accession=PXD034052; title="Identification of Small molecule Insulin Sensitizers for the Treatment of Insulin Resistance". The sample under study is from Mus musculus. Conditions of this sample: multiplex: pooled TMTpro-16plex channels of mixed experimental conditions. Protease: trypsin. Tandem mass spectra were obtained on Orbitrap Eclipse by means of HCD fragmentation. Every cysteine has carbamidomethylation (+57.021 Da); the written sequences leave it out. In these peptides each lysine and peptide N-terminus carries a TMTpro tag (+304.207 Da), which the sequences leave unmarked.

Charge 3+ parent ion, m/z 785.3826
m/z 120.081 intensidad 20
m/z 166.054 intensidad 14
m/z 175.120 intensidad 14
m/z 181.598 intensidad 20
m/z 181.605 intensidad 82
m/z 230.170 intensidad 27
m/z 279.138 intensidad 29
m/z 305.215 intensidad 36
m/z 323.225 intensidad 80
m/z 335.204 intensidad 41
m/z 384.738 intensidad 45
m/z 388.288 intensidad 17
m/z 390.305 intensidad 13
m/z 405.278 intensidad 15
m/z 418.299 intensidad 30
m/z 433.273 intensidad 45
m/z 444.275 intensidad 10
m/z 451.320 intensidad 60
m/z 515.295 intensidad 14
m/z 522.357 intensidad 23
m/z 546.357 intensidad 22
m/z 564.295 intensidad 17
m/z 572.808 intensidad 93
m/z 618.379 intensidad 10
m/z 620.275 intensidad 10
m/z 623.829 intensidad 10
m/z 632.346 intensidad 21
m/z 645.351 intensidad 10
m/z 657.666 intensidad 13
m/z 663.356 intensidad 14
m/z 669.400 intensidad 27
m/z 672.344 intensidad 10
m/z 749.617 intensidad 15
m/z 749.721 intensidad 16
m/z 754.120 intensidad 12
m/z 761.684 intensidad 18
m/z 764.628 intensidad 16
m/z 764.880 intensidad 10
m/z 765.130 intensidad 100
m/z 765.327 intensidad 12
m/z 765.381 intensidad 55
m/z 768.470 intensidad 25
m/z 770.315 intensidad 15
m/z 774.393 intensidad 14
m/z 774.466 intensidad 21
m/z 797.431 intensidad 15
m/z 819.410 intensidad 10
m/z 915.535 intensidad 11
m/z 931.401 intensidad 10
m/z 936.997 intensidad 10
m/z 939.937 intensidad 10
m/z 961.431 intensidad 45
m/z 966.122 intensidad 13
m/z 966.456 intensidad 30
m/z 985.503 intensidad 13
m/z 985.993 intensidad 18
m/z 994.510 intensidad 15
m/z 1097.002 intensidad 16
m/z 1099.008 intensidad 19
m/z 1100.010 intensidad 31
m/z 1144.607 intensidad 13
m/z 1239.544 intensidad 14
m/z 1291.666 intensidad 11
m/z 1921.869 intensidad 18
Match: QPDELLDSMSDWCK + a sodium ion in place of a proton (+21.982 Da) (site open)
Confidence: 35%
Observed mass: 2353.126 Da
Annotated peaks:
451.320 → y1
797.431 → y3
1239.544 → y7
620.275 → y7(2+)
1921.869 → y13
961.431 → y13(2+)
433.273 → b1
645.351 → b3
774.393 → b4
405.278 → a1
305.215 → intact tag